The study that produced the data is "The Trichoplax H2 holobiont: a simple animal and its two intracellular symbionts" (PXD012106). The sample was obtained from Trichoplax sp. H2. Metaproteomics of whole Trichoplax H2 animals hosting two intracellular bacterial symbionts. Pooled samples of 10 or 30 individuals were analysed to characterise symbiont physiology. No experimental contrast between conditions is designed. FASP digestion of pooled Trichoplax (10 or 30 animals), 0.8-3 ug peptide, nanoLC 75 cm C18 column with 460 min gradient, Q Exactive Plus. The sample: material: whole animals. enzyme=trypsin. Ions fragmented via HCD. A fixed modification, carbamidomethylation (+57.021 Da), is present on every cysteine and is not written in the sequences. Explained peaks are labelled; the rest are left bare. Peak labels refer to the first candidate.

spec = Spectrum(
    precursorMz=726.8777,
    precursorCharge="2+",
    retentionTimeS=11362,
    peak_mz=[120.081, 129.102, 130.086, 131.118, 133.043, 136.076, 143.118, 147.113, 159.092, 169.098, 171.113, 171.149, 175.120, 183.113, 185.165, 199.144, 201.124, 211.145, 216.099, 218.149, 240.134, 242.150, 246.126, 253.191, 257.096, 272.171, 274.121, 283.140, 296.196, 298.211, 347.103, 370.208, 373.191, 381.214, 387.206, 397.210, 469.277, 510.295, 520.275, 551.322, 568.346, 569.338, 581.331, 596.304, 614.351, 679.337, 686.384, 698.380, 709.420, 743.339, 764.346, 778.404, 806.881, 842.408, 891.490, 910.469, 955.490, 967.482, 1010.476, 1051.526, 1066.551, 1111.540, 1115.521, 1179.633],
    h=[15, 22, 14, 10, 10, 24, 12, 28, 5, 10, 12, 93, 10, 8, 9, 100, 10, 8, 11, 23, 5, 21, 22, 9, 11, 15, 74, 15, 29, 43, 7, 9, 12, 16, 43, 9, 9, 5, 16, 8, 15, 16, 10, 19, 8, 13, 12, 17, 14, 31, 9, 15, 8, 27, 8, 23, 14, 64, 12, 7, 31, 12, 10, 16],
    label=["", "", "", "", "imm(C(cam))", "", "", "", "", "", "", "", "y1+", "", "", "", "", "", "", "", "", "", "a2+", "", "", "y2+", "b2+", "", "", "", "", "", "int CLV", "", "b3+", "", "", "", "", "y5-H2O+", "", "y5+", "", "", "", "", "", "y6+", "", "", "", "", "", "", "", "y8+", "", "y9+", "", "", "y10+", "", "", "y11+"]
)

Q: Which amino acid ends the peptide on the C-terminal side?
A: Arginine (R).

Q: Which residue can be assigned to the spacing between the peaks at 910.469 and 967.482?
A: The match is glycine (G): gap 57.013, residue mass 57.021.

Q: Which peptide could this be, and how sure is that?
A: ICLVGPDEPTVPR
How sure: confident, 99%
Likely co-fragmented peptide: VVVVGNPANTNCLVM[+15.9949]SQYAK, 3+, precursor 727.37. Ions: y1+ 147.113, b2+ 199.144, y2+ 218.149, b3+ 298.211, y3+ 381.214, b6+ 568.346, y5+ 596.304, y6+ 743.339, y7+ 842.408, y8+ 955.490, y9+ 1115.521